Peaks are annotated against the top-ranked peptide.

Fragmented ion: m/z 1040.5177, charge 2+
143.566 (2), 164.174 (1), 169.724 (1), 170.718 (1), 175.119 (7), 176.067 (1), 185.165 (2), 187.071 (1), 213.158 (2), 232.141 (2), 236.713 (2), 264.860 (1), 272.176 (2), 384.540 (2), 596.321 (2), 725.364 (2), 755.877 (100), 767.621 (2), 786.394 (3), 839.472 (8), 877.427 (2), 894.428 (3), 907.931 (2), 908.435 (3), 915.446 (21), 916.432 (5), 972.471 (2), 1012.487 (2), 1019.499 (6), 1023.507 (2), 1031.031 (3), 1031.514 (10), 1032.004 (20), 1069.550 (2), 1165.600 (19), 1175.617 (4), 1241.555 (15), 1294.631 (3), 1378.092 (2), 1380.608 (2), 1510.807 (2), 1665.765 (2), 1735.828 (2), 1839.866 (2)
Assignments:
y1: 175.119
y2: 232.141
y6: 786.394
y7: 915.446
y10: 1241.555
y12^2: 755.877
y15^2: 877.427
b2: 213.158
b8: 839.472
b11: 1165.600
b12: 1294.631
b15: 1735.828
y14-NH3: 1665.765
b16-NH3^2: 916.432
a2: 185.165
prec-H2O^2: 1031.514
prec-NH3^2: 1032.004
Peptide call: LVNAGDIRPNDEFYMLGR - almost certain
Monoisotopic mass: 2079.0208 Da | Mass error: +0.0 ppm | Matched intensity: 79% | Backbone bonds with an ion: 9 of 17 | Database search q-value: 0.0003 | Protein's organism: Paracoccus denitrificans | Measured neutral mass: 2079.021 Da | Order taken from the database: L1-V2, A4-D6, I7-R8, P9-D11, F13-M15

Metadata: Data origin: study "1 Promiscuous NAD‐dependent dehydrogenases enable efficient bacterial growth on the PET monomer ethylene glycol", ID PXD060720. Sample: Paracoccus denitrificans SD1. Sample conditions: material: cells. Digested with trypsin. Acquired on Orbitrap Exploris 480 with HCD.